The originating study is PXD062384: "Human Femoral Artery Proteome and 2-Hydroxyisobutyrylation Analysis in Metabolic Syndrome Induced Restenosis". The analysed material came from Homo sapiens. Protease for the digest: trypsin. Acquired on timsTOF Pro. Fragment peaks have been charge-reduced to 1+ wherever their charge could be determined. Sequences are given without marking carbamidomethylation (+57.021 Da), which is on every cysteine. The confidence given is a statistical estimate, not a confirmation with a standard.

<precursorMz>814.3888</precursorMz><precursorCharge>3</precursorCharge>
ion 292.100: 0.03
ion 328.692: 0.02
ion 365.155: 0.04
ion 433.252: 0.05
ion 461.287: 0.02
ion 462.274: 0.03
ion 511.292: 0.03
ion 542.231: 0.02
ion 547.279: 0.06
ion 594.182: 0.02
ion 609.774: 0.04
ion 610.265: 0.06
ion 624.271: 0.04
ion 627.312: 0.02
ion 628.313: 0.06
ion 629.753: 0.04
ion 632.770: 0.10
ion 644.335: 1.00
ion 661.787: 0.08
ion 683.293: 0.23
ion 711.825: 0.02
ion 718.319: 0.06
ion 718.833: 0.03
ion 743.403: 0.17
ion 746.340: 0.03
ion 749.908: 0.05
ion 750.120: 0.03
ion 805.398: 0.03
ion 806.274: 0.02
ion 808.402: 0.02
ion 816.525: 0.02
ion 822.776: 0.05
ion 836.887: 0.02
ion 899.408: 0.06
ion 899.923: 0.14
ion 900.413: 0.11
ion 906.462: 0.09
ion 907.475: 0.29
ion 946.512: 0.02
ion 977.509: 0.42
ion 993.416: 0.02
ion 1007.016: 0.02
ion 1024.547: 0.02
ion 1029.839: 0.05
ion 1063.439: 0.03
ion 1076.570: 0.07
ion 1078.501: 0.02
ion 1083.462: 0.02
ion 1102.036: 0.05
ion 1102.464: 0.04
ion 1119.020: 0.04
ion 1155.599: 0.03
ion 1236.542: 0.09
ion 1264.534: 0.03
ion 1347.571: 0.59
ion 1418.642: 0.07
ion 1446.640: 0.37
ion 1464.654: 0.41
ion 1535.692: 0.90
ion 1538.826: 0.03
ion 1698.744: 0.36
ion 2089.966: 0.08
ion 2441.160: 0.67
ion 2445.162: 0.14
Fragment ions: y5 (547.279) | y6 +P (644.335) | y7 +V (743.403) | y8 +Y (906.462) | y9 +A (977.509) | y10 +V (1076.570) | y19 (2089.966) | y20(2+) +I (1102.036) | b11 (1264.534) | b11(2+) (632.770) | b12(2+) +T (683.293) | b13 +V (1464.654) | b14 +A (1535.692) | b15 +Y (1698.744) | b16(2+) +V (899.408) | y6-NH3 (627.312) | b10-H2O (1083.462) | b10-H2O(2+) (542.231) | b12-H2O (1347.571) | b13-H2O (1446.640) | a11 (1236.542)
Sequence: THIQDNHDGT(-18.01)YTVAYVPDVTGR, 0.10; or THIQD(-18.01)NHDGTYTVAYVPDVTGR, 0.10; or THIQDNHD(-18.01)GTYTVAYVPDVTGR, 0.10
These differ only in where the modification sits.
Neutral mass: 2440.145 Da